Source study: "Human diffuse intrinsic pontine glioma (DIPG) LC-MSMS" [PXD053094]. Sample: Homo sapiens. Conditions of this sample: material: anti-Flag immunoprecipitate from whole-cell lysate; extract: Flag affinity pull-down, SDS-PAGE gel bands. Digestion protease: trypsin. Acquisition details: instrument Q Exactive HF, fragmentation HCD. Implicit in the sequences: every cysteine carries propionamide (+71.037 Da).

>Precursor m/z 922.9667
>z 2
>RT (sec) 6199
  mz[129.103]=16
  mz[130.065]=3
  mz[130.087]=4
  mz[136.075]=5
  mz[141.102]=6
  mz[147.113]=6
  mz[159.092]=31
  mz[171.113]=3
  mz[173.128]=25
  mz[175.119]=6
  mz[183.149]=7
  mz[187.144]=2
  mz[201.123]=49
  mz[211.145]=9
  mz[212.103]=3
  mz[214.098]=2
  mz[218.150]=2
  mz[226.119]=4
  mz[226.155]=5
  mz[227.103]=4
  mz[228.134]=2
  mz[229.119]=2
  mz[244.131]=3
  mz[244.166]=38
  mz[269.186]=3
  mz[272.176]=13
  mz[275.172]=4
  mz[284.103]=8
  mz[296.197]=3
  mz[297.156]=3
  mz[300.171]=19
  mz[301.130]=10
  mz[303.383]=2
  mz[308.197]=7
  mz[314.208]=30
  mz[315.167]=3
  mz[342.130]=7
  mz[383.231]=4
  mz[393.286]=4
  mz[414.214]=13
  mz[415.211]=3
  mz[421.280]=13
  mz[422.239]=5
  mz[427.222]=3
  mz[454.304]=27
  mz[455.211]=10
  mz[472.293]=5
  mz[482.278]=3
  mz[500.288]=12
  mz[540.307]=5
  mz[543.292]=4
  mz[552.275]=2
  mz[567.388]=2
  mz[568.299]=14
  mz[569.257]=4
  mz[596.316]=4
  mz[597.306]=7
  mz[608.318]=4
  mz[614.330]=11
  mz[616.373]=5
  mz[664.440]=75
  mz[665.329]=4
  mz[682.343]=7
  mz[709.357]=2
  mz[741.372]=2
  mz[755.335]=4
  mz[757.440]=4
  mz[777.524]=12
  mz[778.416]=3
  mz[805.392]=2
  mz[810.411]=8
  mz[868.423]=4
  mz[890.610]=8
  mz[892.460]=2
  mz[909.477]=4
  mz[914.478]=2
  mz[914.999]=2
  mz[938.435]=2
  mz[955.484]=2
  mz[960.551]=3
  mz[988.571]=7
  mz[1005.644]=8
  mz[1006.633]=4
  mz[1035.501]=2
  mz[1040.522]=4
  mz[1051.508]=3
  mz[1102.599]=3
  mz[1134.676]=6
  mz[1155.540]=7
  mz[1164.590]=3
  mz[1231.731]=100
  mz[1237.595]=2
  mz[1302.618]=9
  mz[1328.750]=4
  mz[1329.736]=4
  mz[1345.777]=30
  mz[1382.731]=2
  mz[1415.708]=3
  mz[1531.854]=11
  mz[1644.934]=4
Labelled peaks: y2-NH3+ at 201.12, Imm-W at 159.09, y1-H2O+ at 129.10, y11+ at 1302.62, y7+ at 810.41, y10+ at 1155.54, y1+ at 147.11, y4+ at 422.24, b2-NH3+ at 227.10, y8+ at 909.48, y5+ at 608.32, b4+ at 543.29, y3+ at 275.17, y1-NH3+ at 130.09, b2-H2O+ at 226.12, y9+ at 1040.52, y12+ at 1415.71, b2+ at 244.13, b8+ at 1035.50, y6+ at 709.36, b10+ at 1237.60, y2+ at 218.15, b6+ at 805.39, y8-NH3+ at 892.46
Assignment: KDWLFDMVTTWFGAK 90%
PTMs: none
Formula: C89H125N19O22S
Monoisotopic mass: 1843.8967 Da
Intensity explained: 21%
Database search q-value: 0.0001
From protein: Small subunit processome component 20 homolog (UTP20, O75691)
Organism: Homo sapiens
Precursor neutral mass: 1843.919 Da
Order taken from the database: K1-D2